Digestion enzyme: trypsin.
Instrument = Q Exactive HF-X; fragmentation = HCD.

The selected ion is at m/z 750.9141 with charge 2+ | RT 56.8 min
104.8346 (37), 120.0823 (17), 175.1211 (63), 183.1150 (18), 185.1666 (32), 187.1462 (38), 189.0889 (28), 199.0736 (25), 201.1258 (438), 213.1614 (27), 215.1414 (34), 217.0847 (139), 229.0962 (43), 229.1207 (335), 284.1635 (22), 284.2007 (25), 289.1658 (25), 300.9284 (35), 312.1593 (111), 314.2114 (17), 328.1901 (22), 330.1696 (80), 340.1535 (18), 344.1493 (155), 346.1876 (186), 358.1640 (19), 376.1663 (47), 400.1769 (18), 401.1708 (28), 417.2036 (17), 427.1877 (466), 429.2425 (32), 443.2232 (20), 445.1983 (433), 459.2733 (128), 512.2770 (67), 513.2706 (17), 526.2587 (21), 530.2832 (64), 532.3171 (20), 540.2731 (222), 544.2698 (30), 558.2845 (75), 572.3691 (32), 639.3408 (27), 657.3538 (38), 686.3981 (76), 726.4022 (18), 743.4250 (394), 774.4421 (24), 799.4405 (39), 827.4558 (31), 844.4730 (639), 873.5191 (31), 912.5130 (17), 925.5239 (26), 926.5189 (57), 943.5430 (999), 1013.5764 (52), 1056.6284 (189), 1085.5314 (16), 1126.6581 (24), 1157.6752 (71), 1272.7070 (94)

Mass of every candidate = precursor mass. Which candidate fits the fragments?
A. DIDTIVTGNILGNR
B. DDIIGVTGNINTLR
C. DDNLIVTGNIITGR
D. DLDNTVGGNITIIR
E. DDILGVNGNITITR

(A)

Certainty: 0.99
Identified fragments: 943.54: y(9), 844.47: y(8), 427.19: b(4)-H2O, 201.13: a(2), 445.20: b(4), 743.43: y(7), 229.12: b(2), 540.27: b(5)-H2O, 1056.63: y(10), 346.19: y(3), 344.15: b(3), 217.08: int DT, 459.27: y(4), 312.16: int IDT-H2O, 1272.71: y(12), 330.17: int IDT, 686.40: y(6), 558.28: b(5), 1157.68: y(11), 175.12: y(1), 926.52: y(9)-NH3, 657.35: b(6), 187.15: int TI-CO, 215.14: int TI, 185.17: int IV-CO, 429.24: int DTIV, 189.09: int DT-CO, 213.16: int IV, 639.34: b(6)-H2O, 925.52: y(9)-H2O, 199.07: int DT-H2O, 284.20: int ILG, 289.17: y(2), 726.40: y(7)-NH3, 314.21: int TIV, 417.20: a(4)
Another precursor seems to contribute: NNFITIIGVPEER, 2+, precursor 751.41. Ions: 229.10: b(2), 376.17: b(3), 799.44: y(7), 1013.58: y(9), 1126.66: y(10)